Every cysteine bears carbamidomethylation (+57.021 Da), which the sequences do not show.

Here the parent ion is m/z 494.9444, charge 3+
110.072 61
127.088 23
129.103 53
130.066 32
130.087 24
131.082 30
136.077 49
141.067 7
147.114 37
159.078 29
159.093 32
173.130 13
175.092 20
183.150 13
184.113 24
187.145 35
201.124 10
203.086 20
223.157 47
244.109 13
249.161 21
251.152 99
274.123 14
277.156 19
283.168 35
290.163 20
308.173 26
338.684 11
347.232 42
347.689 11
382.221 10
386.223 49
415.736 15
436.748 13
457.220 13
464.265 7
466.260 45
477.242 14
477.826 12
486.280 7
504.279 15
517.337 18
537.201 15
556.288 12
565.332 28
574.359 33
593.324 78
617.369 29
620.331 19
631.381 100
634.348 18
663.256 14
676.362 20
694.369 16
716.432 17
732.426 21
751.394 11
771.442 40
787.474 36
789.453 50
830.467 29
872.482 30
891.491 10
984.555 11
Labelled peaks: 147.114 y1 +K, 347.232 y3 +SL, 517.337 y5 +GI, 574.359 y6 +G, 631.381 y7 +G, 732.426 y8 +T, 789.453 y9 +G, 251.152 b2 +HL, 308.173 b3 +G, 593.324 b5 +WV, 694.369 b6 +T, 347.689 b6^2, 751.394 b7 +G, 129.103 y1-H2O, 130.087 y1-NH3, 771.442 y9-H2O, 386.223 y9-H2O^2, 872.482 y10-H2O, 436.748 y10-H2O^2, 486.280 y11-H2O^2, 290.163 b3-H2O, 676.362 b6-H2O, 338.684 b6-H2O^2, 223.157 a2, 565.332 a5, 131.082 internal TG-CO, 141.067 internal TG-H2O, 159.078 internal TG, 173.130 internal VT-CO, 201.124 internal VT, 244.109 internal GW, 110.072 imm(H), 159.093 imm(W)
Possible peptides:
1. HLGWVTGTGGGISLK (confidence 99%)
Mods: none
Chemical formula: C67H107N19O19
Calculated mass: 1481.7991 Da
Intensity explained: 63%
Backbone bonds with an ion: 10 of 14
From protein: Methylthioribulose-1-phosphate dehydratase (APIP, Q96GX9)
Residues: 37-51
Residues the ladder does not order: H1-L2, W4-V5, G11-I12, S13-L14

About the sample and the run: The material is from Homo sapiens. Fragmentation mode: HCD.